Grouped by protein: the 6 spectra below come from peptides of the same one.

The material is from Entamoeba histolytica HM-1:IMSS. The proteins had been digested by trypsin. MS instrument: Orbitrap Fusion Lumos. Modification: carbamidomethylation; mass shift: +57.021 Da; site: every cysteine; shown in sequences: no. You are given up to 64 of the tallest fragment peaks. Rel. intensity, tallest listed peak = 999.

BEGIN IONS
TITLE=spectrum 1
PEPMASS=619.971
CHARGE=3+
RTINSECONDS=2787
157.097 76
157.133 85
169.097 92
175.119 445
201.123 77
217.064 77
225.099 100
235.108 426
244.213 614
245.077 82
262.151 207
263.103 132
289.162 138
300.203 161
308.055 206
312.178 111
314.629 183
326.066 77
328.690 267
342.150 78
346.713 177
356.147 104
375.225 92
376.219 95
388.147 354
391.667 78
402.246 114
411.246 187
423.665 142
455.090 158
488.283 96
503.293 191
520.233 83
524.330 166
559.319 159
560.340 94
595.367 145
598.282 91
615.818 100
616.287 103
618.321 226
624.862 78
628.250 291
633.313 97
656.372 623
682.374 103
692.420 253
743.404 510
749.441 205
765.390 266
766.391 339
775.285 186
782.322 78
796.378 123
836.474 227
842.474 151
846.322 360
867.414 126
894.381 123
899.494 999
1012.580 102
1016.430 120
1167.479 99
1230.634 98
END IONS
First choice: SHNAM[Oxidation]AM[Oxidation]AIGVSPAAIER
Confidence in the match: 0.99
Ions assigned: 157.097 = GV internal, 169.097 = PA internal, 175.119 = y1, 225.099 = b2, 314.629 = b6++, 328.690 = y6++, 388.147 = b7++, 423.665 = b8++, 488.283 = y4, 559.319 = y5, 628.250 = b6, 656.372 = y6, 743.404 = y7, 775.285 = b7, 782.322 = b8-CH4SO, 842.474 = y8, 846.322 = b8, 899.494 = y9, 1012.580 = y10, 1016.430 = b10

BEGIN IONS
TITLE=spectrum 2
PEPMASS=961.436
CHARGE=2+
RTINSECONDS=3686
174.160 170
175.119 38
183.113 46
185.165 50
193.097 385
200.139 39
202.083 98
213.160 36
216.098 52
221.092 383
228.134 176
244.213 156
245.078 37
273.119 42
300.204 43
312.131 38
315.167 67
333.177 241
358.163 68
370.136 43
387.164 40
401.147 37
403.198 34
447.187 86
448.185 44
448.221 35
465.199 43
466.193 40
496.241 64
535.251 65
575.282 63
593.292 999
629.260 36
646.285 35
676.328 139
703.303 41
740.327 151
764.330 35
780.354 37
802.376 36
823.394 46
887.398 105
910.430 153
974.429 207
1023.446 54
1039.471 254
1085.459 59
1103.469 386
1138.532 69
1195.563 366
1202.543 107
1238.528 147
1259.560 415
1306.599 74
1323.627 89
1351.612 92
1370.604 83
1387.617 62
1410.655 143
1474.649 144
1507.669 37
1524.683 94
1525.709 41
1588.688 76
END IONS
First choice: GYLNSQGVESFM[Oxidation]PYGEK
Confidence in the match: 0.99
Ions assigned: 193.097 = a2, 200.139 = LN-CO internal, 202.083 = NS internal, 216.098 = SQ internal, 221.092 = b2, 228.134 = LN internal, 273.119 = SQG internal, 315.167 = y3-H2O, 333.177 = y3, 387.164 = NSQG internal, 447.187 = PYGE internal, 448.221 = b4, 496.241 = y4, 535.251 = b5, 575.282 = y5-H2O, 593.292 = y5, 646.285 = b6-NH3, 676.328 = y6-CH4SO, 703.303 = b7-NH3, 740.327 = y6, 802.376 = b8-NH3, 823.394 = y7-CH4SO, 887.398 = y7, 910.430 = y8-CH4SO, 974.429 = y8, 1039.471 = y9-CH4SO, 1085.459 = y9-H2O, 1103.469 = y9, 1195.563 = y11-CH4SO, 1202.543 = y10, 1259.560 = y11, 1323.627 = y12-CH4SO, 1370.604 = y12-NH3, 1387.617 = y12, 1410.655 = y13-CH4SO, 1474.649 = y13, 1588.688 = y14

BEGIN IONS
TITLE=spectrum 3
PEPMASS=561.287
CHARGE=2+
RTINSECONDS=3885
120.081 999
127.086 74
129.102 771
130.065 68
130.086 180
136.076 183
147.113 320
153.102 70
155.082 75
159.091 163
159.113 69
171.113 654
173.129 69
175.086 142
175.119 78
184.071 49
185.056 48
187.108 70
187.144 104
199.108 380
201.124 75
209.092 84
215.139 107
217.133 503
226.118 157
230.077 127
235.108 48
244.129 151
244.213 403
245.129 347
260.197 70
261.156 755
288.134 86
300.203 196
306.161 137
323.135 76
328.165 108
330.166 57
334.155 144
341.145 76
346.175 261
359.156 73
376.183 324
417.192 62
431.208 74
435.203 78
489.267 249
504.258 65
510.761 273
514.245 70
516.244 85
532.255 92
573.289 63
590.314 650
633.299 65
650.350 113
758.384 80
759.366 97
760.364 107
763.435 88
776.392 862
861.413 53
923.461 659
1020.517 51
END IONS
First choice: TPFWTLDNK
Confidence in the match: 0.99
Ions assigned: 120.081 = imm. F, 129.102 = y1-H2O, 130.086 = y1-NH3, 147.113 = y1, 159.091 = imm. W, 171.113 = a2, 187.144 = TL-CO internal, 199.108 = b2, 215.139 = TL internal, 217.133 = PF-CO internal, 230.077 = DN internal, 244.129 = y2-NH3, 245.129 = PF internal, 261.156 = y2, 288.134 = WT internal, 306.161 = FW-CO internal, 328.165 = b3-H2O, 330.166 = TLD internal, 334.155 = FW internal, 346.175 = b3, 359.156 = y3-NH3, 376.183 = y3, 417.192 = FWT-H2O internal, 431.208 = PFW internal, 435.203 = FWT internal, 489.267 = y4, 504.258 = a4, 510.761 = y8++, 514.245 = b4-H2O, 516.244 = WTLD internal, 532.255 = b4, 573.289 = y5-NH3, 590.314 = y5, 633.299 = b5, 758.384 = y6-H2O, 759.366 = y6-NH3, 760.364 = PFWTLD internal, 776.392 = y6, 861.413 = b7, 923.461 = y7, 1020.517 = y8

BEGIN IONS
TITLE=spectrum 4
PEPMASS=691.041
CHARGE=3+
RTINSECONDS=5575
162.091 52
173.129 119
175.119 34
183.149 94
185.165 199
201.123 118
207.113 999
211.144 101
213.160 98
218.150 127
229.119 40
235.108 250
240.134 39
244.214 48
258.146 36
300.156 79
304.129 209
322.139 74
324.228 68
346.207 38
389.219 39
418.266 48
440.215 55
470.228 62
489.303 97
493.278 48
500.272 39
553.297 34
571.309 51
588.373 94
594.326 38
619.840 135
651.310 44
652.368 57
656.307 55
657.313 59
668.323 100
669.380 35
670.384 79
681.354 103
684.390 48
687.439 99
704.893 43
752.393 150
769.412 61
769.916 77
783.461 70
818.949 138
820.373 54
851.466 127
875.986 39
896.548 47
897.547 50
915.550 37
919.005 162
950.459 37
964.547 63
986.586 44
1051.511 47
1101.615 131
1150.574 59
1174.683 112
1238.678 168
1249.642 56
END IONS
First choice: SFSIVEAVHDAEVVVASIAK
Confidence in the match: 0.99
Ions assigned: 185.165 = IV-CO internal, 201.123 = y2-NH3, 207.113 = a2, 213.160 = IV internal, 218.150 = y2, 229.119 = VE internal, 235.108 = b2, 240.134 = VAS-H2O internal, 258.146 = VAS internal, 300.156 = VEA internal, 304.129 = b3-H2O, 322.139 = b3, 418.266 = y4, 489.303 = y5, 588.373 = y6, 619.840 = y12++, 669.380 = y13++, 687.439 = y7, 704.893 = y14++, 769.412 = y15++, 769.916 = y15++ iso1, 818.949 = y16++, 897.547 = y9-H2O, 915.550 = y9, 919.005 = y18++, 986.586 = y10, 1101.615 = y11, 1238.678 = y12

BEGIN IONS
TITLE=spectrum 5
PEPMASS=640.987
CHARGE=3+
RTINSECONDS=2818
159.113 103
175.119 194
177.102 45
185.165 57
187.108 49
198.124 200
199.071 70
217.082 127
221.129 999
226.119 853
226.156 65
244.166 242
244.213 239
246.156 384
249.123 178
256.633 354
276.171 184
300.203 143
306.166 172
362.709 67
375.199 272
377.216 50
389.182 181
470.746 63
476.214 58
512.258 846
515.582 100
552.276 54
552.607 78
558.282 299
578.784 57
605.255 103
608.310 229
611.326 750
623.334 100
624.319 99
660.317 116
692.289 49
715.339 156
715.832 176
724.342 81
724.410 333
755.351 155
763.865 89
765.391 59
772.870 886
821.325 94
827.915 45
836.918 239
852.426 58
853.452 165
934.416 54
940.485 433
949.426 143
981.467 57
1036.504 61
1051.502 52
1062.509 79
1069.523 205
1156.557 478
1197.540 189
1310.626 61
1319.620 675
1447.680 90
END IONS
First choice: TFKPQYSESEIVHEAR
Confidence in the match: 0.99
Ions assigned: 175.119 = y1, 198.124 = PQ-CO internal, 199.071 = SE-H2O internal, 217.082 = SE internal, 221.129 = a2, 226.119 = PQ internal, 226.156 = KP internal, 246.156 = y2, 249.123 = b2, 256.633 = y4++, 276.171 = FK internal, 306.166 = y5++, 362.709 = y6++, 375.199 = y3, 377.216 = b3, 389.182 = PQY internal, 470.746 = y8++, 476.214 = PQYS internal, 512.258 = y4, 515.582 = y13+++, 558.282 = y14+++, 578.784 = y10++, 605.255 = PQYSE internal, 611.326 = y5, 660.317 = y11++, 692.289 = PQYSES internal, 715.339 = y12-H2O++, 715.832 = y12-NH3++, 724.342 = y12++, 724.410 = y6, 763.865 = y13-H2O++, 765.391 = b6, 772.870 = y13++, 827.915 = y14-H2O++, 836.918 = y14++, 852.426 = b7, 853.452 = y7, 940.485 = y8, 981.467 = b8, 1069.523 = y9, 1156.557 = y10, 1197.540 = b10, 1310.626 = b11, 1319.620 = y11, 1447.680 = y12

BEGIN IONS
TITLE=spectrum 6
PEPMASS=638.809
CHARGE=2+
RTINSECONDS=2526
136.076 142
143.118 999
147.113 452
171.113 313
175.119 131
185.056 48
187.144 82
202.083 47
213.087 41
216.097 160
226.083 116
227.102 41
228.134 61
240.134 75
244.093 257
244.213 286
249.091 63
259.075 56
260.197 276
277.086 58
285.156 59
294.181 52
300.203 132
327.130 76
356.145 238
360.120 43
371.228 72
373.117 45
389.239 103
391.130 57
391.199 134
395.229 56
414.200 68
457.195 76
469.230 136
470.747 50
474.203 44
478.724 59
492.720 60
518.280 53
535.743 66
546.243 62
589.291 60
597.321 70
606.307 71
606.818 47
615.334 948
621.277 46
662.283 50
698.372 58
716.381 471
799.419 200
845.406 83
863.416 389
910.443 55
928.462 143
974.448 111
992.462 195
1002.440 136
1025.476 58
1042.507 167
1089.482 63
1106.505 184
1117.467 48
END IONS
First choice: GLNEM[Oxidation]TPEELK
Confidence in the match: 0.99
Ions assigned: 143.118 = a2, 147.113 = y1, 171.113 = b2, 216.097 = NE-CO internal, 226.083 = NE-H2O internal, 227.102 = PE internal, 228.134 = LN internal, 244.093 = NE internal, 249.091 = M[Oxidation]T internal, 259.075 = EM[Oxidation]-H2O internal, 260.197 = y2, 277.086 = EM[Oxidation] internal, 285.156 = b3, 356.145 = PEE internal, 371.228 = y3-H2O, 373.117 = NEM[Oxidation]-H2O internal, 389.239 = y3, 391.130 = NEM[Oxidation] internal, 414.200 = b4, 457.195 = TPEE internal, 469.230 = PEEL internal, 518.280 = y4, 597.321 = y5-H2O, 615.334 = y5, 662.283 = b6, 698.372 = y6-H2O, 716.381 = y6, 799.419 = y7-CH4SO, 845.406 = y7-H2O, 863.416 = y7, 928.462 = y8-CH4SO, 974.448 = y8-H2O, 992.462 = y8, 1042.507 = y9-CH4SO, 1089.482 = y9-NH3, 1106.505 = y9

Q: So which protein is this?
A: dihydropyrimidine dehydrogenase (NADP(+)) (EHI_012980, C4LX69).

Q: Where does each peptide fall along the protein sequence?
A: TFKPQYSESEIVHEAR (28-43), SFSIVEAVHDAEVVVASIAK (400-419), SHNAMAMAIGVSPAAIER (591-608), GYLNSQGVESFMPYGEK (765-781), TPFWTLDNK (782-790), GLNEMTPEELK (885-895).

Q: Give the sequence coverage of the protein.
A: That is 91 of 901 residues, so 10%.